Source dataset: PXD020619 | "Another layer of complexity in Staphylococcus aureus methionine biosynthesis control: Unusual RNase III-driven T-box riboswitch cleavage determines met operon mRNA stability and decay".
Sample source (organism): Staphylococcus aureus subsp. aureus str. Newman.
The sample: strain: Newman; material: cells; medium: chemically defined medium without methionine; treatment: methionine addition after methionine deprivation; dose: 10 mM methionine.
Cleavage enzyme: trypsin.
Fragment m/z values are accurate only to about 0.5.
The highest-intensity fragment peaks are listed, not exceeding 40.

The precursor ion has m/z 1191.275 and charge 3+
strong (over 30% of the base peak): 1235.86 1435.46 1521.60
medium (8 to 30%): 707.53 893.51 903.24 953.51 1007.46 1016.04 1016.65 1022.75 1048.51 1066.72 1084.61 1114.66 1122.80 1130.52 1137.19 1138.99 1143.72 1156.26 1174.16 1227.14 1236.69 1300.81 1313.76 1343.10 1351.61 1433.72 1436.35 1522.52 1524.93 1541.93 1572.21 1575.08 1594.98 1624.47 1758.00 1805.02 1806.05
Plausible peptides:
#1 AASSLTGDNATIPNHK[Label:13C(6)15N(2)]DITDQLDYEGELGIVIGK[Label:13C(6)15N(2)]	90%
Monoisotopic mass: 3570.8024 Da
Share of listed intensity explained: 58%
Source protein: Uncharacterized protein SAV0968 (SAV0968, Q99VC2)
Measured neutral mass: 3570.803 Da
Fragment matches: 1235.86 is y22^2+, 1521.60 is y28^2+, 1435.46 is y26^2+, 1572.21 is y29^2+, 1300.81 is y12, 1624.47 is b31^2+, 1084.61 is b12-18, 1758.00 is y16, 893.51 is y9, 1575.08 is b30^2+, 1130.52 is y20^2+, 1343.10 is y24^2+, 1016.04 is b20^2+, 1022.75 is y10, 1541.93 is y14, 707.53 is y7, 1313.76 is b14, 1048.51 is y29^3+, 1524.93 is y14-17